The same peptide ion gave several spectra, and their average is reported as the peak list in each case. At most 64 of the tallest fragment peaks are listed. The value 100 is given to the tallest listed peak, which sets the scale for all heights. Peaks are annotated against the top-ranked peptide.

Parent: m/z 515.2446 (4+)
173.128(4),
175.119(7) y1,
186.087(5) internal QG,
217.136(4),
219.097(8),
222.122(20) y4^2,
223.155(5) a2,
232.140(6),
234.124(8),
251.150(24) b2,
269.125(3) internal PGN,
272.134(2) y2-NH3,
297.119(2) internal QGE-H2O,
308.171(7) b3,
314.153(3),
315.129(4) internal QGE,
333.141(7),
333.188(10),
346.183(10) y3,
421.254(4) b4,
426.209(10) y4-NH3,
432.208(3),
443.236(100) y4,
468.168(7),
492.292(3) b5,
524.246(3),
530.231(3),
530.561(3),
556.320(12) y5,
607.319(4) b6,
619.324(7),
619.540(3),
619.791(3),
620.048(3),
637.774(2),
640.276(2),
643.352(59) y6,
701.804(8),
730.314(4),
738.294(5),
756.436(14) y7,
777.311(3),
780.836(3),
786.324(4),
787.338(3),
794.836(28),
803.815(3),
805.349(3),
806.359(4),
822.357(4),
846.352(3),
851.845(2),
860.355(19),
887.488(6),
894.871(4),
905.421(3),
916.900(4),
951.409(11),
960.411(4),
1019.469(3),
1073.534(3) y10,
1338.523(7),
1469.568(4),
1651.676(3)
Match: IHGLADCM(+15.99)QGEMISLPGNR (prob. 0.98)
PTMs: oxidation on M8; Share of listed intensity explained: 56%; Bonds covered: 12 of 18; Protein: ATP synthase subunit alpha (atpA, P0ABB0); Protein positions: 41-59; Order not fixed by the main ion series: I1-H2, C7-Q9, G10-M12, G17-N18

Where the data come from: Source organism: Escherichia coli. How were the ions fragmented? By HCD.